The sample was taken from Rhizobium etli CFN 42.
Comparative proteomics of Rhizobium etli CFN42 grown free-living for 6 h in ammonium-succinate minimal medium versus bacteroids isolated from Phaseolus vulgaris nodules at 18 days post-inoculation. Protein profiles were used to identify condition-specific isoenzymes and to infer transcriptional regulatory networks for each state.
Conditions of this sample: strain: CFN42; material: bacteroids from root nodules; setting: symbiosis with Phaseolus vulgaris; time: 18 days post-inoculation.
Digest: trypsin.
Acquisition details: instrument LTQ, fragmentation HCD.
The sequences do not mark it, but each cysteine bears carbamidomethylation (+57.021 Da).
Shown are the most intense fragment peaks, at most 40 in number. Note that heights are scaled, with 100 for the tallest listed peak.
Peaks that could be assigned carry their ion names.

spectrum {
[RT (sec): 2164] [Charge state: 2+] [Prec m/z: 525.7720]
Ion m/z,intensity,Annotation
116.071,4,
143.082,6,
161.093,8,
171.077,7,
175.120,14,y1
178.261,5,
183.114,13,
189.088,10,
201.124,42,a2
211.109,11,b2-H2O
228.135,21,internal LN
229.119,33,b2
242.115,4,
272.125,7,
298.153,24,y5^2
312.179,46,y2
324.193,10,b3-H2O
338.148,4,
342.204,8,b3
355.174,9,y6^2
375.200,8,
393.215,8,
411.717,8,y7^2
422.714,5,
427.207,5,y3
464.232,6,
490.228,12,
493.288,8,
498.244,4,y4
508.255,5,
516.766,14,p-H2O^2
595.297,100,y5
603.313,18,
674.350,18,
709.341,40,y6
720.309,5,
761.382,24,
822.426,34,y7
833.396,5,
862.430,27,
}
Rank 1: EVLNPADHR
ID confidence: 0.99
Competing matches: -
Chemical formula: C44H71N15O15
Error: +3.8 ppm
Intensity explained: 66%
Backbone bonds with an ion: 7 of 8
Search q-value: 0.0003
Taxon: Rhizobium etli
Order taken from the database: E1-V2
Likely co-fragmented peptide: STTSAIDAER [z=2] - b2 189.088, y3 375.200, y4 490.228, y5 603.313, y6 674.350, y7 761.382, y8 862.430